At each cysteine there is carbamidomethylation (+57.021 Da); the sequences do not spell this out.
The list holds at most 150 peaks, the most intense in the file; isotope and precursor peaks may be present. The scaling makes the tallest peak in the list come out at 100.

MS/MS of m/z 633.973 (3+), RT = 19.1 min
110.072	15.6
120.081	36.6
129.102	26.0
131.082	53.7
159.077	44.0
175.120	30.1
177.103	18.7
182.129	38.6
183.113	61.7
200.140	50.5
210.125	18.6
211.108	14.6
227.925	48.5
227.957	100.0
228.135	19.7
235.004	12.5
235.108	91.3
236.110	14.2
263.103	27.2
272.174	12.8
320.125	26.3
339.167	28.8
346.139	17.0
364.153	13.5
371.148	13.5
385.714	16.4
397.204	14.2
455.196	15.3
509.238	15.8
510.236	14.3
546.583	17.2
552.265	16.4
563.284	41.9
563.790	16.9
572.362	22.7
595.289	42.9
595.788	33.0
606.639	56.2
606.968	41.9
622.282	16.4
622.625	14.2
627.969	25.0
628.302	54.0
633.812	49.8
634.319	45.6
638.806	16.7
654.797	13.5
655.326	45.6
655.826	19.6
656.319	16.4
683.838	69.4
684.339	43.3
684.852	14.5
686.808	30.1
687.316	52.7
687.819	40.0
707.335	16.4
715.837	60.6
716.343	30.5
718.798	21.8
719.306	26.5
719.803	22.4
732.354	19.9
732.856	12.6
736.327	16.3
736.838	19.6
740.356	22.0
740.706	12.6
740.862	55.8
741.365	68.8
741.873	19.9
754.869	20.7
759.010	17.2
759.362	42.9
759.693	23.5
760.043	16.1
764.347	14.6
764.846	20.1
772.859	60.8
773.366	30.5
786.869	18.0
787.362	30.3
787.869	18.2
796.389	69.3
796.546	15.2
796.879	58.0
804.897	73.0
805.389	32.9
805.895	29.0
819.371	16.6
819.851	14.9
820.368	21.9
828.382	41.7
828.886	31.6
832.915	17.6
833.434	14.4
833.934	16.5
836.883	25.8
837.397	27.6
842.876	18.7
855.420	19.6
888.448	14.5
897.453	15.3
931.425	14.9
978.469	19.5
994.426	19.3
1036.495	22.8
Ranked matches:
  QVQNGPSPEEM[+15.9949]DIQRR - confident
Theoretical neutral mass: 1898.8905 Da | Residues whose order the peaks leave open: Q1-V2, P8-D12, I13-R15
Interpreted peaks:
683.838  y12-CH4SO++
741.365  y13-CH4SO++ iso1
772.859  y13++
715.837  y12++
740.862  y13-CH4SO++
628.302  parent-NH3+++
687.316  y11++
200.140  a2
655.326  y11-CH4SO++
684.339  y12-CH4SO++ iso1
595.289  y9++
563.284  y9-CH4SO++
828.382  y14-NH3++
687.819  y11++ iso1
595.788  y9++ iso1
828.886  y14-NH3++ iso1
773.366  y13++ iso1
716.343  y12++ iso1
175.120  y1
339.167  b3-NH3
836.883  y14++
627.969  parent-H2O+++
572.362  y4
764.846  y13-NH3++ iso1
228.135  b2
655.826  y11-CH4SO++ iso1
210.125  b2-H2O
563.790  y9-CH4SO++ iso1
638.806  y10++
707.335  y12-NH3++
509.238  b5-H2O
211.108  b2-NH3
764.347  y13-NH3++

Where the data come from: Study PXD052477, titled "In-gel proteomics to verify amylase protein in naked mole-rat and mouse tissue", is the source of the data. The study covers Mus musculus and Heterocephalus glaber. The protein sample was treated with trypsin for digestion. Instrument and fragmentation method: Orbitrap Exploris 480, HCD.